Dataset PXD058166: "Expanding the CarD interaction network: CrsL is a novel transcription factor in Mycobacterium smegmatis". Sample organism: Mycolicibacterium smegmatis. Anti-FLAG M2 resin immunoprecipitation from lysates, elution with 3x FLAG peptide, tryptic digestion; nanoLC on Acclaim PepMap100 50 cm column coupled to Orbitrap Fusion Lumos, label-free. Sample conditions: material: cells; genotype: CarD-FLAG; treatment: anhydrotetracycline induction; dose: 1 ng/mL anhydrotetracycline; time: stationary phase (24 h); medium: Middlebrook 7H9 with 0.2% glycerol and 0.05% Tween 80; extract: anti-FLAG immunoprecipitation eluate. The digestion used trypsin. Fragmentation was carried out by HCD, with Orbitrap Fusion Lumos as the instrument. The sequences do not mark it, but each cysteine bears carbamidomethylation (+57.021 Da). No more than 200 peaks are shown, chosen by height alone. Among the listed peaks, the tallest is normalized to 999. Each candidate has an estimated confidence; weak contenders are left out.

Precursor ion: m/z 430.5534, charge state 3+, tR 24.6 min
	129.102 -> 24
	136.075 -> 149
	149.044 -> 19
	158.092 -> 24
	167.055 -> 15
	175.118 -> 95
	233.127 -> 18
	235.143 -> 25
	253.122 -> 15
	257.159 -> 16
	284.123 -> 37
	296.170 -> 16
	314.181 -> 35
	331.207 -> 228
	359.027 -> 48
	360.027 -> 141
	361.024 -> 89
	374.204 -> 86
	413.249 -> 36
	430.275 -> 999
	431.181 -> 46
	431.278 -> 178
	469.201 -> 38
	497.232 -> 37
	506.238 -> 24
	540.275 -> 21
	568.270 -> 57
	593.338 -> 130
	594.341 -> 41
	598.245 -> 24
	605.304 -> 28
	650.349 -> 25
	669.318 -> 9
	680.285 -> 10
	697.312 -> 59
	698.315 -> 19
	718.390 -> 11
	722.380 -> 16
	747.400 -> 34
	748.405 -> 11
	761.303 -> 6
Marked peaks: 175.118 (y1); 331.207 (y3); 593.338 (y5); 722.380 (y6); 497.232 (b5); 568.270 (b6); 697.312 (b7); 158.092 (y1-NH3); 257.159 (y2-NH3); 314.181 (y3-NH3); 413.249 (y4-NH3); 680.285 (b7-NH3); 540.275 (a6); 669.318 (a7); 284.123 (internal-PAD); 469.201 (internal-PADNA); 598.245 (internal-PADNAE); 136.075 (imm(Y)); 594.341 (y5 isotope); 698.315 (b7 isotope)
Best match: VPADNAEYVGVR [very likely]
Modified residues: none
Molecular formula: C56H88N16O19
Precursor error: -2.2 ppm
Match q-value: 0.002
Protein: RNA polymerase-binding transcription factor CarD (carD, A0R561)
Location: 48-59
Precursor neutral mass: 1288.638 Da